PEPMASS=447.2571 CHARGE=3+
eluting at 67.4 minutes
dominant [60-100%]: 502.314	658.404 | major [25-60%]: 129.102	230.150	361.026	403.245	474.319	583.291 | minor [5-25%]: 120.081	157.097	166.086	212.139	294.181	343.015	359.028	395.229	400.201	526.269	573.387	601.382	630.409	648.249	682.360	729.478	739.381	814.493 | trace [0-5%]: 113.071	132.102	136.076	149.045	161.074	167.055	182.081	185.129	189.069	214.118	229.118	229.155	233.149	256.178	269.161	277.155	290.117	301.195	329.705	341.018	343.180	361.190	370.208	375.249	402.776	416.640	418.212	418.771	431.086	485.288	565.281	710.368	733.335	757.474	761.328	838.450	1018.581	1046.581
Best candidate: RVFVVGVGMTKF, probability 99%
Modified residues: none; Formula: C63H102N16O14S; Calculated mass: 1338.7482 Da; Backbone bonds with an ion: 10 of 11; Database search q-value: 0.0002; Source protein: Sterol carrier protein 2 (SCP2, P22307)
Peak annotations: 658.404 -> b6, 502.314 -> b4, 129.102 -> int. VG-CO, 583.291 -> y5, 474.319 -> a4, 230.150 -> int. TK, 403.245 -> b3, 739.381 -> y7, 294.181 -> y2, 601.382 -> b5, 573.387 -> a5, 395.229 -> y3, 120.081 -> b2-NH3²⁺, 630.409 -> a6, 212.139 -> int. TK-H2O, 729.478 -> a7, 166.086 -> y1, 814.493 -> b8, 526.269 -> y4, 157.097 -> int. VG, 682.360 -> y6, 290.117 -> int. GMT, 757.474 -> b7, 161.074 -> int. GM-CO, 375.249 -> a3, 214.118 -> int. GVG, 565.281 -> y5-H2O, 189.069 -> int. GM, 418.212 -> int. GMTK, 361.190 -> y7-H2O²⁺, 838.450 -> y8, 301.195 -> b5²⁺, 277.155 -> y2-NH3, 1046.581 -> b10, 485.288 -> b4-NH3, 256.178 -> b2, 1018.581 -> a10, 329.705 -> b6²⁺

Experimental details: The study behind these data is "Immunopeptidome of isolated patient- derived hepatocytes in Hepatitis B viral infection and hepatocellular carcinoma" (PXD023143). The sample originates from Homo sapiens. The sample: extract: HLA-I bound peptides (immunoprecipitation). The experiment did not involve protease digestion of the sample. Mass spectrometer: Orbitrap Fusion Lumos. Fragmentation method: HCD.